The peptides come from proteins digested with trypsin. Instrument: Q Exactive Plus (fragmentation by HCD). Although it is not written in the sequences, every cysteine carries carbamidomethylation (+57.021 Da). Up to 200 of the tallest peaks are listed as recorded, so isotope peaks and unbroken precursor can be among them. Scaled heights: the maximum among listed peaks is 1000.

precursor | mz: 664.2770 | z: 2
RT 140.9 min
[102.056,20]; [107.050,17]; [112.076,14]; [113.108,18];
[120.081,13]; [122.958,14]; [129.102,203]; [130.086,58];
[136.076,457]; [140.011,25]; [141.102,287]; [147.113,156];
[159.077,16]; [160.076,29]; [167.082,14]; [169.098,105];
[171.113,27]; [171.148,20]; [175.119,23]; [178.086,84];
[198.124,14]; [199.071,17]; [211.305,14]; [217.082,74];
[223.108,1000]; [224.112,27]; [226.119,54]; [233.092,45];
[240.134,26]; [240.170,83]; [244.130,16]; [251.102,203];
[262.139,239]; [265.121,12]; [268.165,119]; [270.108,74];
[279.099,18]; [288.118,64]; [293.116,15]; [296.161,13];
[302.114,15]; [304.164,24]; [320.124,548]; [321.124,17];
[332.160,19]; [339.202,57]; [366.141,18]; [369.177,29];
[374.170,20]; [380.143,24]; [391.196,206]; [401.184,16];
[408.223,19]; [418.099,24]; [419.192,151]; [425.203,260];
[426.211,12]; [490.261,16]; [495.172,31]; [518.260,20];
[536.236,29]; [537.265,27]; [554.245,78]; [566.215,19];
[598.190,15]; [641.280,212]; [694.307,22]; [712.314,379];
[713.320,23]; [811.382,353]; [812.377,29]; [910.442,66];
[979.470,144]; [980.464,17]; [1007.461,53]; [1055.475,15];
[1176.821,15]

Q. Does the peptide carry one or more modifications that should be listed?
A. Yes. Mods: phosphorylation on S3.

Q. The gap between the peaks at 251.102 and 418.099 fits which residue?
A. The interval measures 166.997 and matches serine (S) with phosphorylation, residue mass 166.998.

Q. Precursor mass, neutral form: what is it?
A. 1326.539 Da, found by subtracting 1.00728 from the m/z and multiplying the difference by 2.

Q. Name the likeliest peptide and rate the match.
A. SYS(ph)VVASEYDK
Posterior probability: 98%

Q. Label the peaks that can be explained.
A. 223.108: a2, 320.124: b3-H3PO4, 136.076: imm. Y, 712.314: y6, 811.382: y7, 425.203: y3, 262.139: y2, 641.280: y5, 251.102: b2, 129.102: y1-H2O, 147.113: y1, 419.192: b4-H3PO4, 979.470: y9-H3PO4, 554.245: y4, 270.108: int(ASE-H2O), 217.082: int(SE), 910.442: y8, 288.118: int(ASE), 130.086: y1-NH3, 233.092: b2-H2O, 495.172: int(SEYD), 536.236: y4-H2O, 171.113: int(VA), 224.112: a2 iso1, 418.099: b3, 380.143: int(SEY), 713.320: y6 iso1, 694.307: y6-H2O, 518.260: b5-H3PO4, 102.056: imm. E, 279.099: int(YD), 366.141: int(S(ph)VV), 199.071: int(SE-H2O), 321.124: b3-H3PO4 iso1, 159.077: int(AS), 244.130: y2-H2O, 426.211: y3 iso1

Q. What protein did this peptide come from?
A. E3 ubiquitin-protein ligase MYCBP2 (MYCBP2, O75592), residues 3476 to 3486.